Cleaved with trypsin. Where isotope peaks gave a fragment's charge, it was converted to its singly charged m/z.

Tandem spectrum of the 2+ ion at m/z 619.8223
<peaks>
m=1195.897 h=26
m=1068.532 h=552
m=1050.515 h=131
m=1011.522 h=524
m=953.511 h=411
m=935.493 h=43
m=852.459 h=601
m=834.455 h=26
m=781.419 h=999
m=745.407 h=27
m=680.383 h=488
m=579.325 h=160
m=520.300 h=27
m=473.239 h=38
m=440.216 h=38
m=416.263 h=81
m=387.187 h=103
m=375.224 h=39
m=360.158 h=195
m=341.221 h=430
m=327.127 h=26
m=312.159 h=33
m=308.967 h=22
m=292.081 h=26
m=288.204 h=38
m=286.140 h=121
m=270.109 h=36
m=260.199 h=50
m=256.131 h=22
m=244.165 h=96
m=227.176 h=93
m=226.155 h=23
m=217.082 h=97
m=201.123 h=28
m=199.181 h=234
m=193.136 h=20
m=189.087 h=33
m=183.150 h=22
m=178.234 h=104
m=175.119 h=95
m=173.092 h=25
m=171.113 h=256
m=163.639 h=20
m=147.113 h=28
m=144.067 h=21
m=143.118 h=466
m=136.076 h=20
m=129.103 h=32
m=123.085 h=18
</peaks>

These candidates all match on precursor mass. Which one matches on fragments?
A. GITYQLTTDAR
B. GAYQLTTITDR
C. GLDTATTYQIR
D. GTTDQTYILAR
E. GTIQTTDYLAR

C, sequence GLDTATTYQIR.

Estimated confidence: secure
Assigned peaks: [(175.119, "y1+"), (288.204, "y2+"), (416.263, "y3+"), (579.325, "y4+"), (781.419, "y6+"), (852.459, "y7+"), (953.511, "y8+"), (1068.532, "y9+"), (171.113, "b2+"), (286.140, "b3+"), (387.187, "b4+"), (834.455, "y7-H2O+"), (935.493, "y8-H2O+"), (1050.515, "y9-H2O+"), (440.216, "b5-H2O+"), (143.118, "a2+"), (173.092, "internal-TA"), (189.087, "internal-DT-CO"), (217.082, "internal-DT"), (136.076, "Imm-Y")]